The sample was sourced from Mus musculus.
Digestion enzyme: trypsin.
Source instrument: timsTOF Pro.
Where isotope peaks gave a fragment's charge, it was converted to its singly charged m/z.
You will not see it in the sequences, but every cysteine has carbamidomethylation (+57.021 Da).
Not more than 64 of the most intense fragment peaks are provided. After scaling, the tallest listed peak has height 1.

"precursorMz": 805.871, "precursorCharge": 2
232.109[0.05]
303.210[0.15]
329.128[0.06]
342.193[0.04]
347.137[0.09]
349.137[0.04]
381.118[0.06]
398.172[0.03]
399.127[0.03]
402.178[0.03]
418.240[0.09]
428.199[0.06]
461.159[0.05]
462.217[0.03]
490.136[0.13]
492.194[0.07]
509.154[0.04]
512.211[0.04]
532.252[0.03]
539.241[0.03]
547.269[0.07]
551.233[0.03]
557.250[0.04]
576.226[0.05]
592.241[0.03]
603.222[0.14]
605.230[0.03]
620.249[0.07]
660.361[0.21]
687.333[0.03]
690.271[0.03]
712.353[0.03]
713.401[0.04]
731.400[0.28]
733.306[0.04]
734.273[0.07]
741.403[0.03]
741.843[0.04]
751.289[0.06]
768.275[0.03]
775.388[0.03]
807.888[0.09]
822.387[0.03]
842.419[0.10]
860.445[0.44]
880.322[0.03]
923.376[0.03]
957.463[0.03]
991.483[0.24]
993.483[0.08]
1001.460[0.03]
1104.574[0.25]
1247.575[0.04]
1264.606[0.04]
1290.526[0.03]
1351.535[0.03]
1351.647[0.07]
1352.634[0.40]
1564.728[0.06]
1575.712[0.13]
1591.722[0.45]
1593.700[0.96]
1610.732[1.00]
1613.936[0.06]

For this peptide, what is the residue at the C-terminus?
Residue: arginine (R).

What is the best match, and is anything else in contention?
QMSCLMEALEDKR, 0.99

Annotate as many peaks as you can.
y2 303.210 | y3 418.240 | y5 660.361 | y6 731.400 | y7 860.445 | y8 991.483 | y9 1104.574 | y10 1264.606 | y11 1351.647 | y12^2+ 741.843 | b3 347.137 | b5 620.249 | b6 751.289 | b7 880.322 | y6-H2O 713.401 | y10-NH3 1247.575 | b3-H2O 329.128 | b4-NH3 490.136 | b5-NH3 603.222 | b6-NH3 734.273 | b11-H2O 1290.526 | a2 232.109 | prec 1610.732 | MSCL internal 492.194